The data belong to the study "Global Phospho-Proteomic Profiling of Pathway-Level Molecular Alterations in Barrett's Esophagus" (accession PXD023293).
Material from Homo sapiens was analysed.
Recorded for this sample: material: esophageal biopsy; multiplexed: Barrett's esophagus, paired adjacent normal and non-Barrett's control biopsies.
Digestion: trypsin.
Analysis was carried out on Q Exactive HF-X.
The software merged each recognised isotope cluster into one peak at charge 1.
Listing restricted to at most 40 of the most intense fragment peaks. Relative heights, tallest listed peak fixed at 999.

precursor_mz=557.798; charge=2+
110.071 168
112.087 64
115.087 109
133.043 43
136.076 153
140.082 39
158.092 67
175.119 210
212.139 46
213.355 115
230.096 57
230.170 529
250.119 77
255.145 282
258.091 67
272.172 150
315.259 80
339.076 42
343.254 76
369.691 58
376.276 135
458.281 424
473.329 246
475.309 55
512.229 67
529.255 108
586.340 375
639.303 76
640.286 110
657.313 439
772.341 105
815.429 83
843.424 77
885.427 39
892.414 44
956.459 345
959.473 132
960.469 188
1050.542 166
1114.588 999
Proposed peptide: [TMT6plex]-IDQPC[Carbamidomethyl]PR (0.98)
Modified residues: a TMT 6/10/11-plex tag on the N-terminus and carbamidomethylation on C5
Backbone bonds with an ion: 5 of 6
Protein's organism: Homo sapiens
Measured neutral mass: 1113.581 Da
Stretches of unproven order: P4-C5
Interpreted peaks: 112.087 -> R-NH3 immonium, 133.043 -> C(cam) immonium, 158.092 -> y1-NH3, 175.119 -> y1, 230.170 -> cleaved tag, 255.145 -> y2-NH3, 272.172 -> y2, 315.259 -> a1, 343.254 -> b1, 458.281 -> b2, 512.229 -> y4-NH3, 529.255 -> y4, 586.340 -> b3, 640.286 -> y5-NH3, 657.313 -> y5, 772.341 -> y6, 815.429 -> a5, 843.424 -> b5, 1114.588 -> p